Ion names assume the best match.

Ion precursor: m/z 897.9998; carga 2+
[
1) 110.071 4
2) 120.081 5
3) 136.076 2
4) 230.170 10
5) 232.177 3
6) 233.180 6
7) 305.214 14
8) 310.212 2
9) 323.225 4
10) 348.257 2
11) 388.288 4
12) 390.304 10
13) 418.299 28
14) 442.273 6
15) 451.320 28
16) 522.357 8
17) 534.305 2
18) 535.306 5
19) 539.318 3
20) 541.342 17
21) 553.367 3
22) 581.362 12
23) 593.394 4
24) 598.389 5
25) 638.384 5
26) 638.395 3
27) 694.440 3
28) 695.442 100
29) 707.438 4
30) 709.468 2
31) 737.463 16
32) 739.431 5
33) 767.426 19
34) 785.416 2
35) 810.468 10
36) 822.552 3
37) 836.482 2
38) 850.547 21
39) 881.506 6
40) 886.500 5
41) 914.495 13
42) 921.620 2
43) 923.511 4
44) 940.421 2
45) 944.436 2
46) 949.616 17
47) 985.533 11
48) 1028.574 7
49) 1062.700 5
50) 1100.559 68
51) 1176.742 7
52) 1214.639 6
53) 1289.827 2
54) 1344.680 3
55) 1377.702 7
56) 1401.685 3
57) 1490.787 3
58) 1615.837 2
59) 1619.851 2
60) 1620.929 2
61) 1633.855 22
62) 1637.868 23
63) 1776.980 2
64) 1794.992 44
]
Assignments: {"120.081": "immonium F", "136.076": "immonium Y", "305.214": "cleaved tag", "390.304": "a1", "418.299": "b1", "451.320": "y1", "553.367": "a2", "581.362": "b2", "598.389": "y2", "638.384": "b3", "695.442": "y3", "739.431": "a4", "767.426": "b4", "810.468": "y4", "881.506": "y5", "886.500": "a5", "914.495": "b5", "985.533": "b6", "1028.574": "y6", "1100.559": "b7", "1214.639": "y8", "1344.680": "b9", "1377.702": "y9", "1794.992": "precursor"}
Peptide matches:
1. (+304.21)-LYGEFADPFK(+304.21) (99%)
Modified residues: a TMTpro tag on the N-terminus and a TMTpro tag on K10 | Mass error: +0.1 ppm | Bonds covered: 9 of 9 | Protein's organism: Rattus norvegicus | Residues the ladder does not order: none
Likely interfering peptide: (+304.21)-HVPVLVLNISEDFSENAAK(+304.21), charge 3, m/z 897.50; its peaks: y2 522.357, b2 541.342, y3 593.394, b3 638.395, y4 707.438, b4 737.463, y5 836.482, b5 850.547, y6 923.511, b6 949.616, b7 1062.700, b8 1176.742, b9 1289.827, y10 1401.685, b12 1620.929

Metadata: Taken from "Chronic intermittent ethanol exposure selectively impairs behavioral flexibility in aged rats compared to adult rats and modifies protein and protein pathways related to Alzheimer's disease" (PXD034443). The sample analysed here came from Rattus norvegicus. The digesting enzyme was trypsin. Spectra from Q Exactive HF.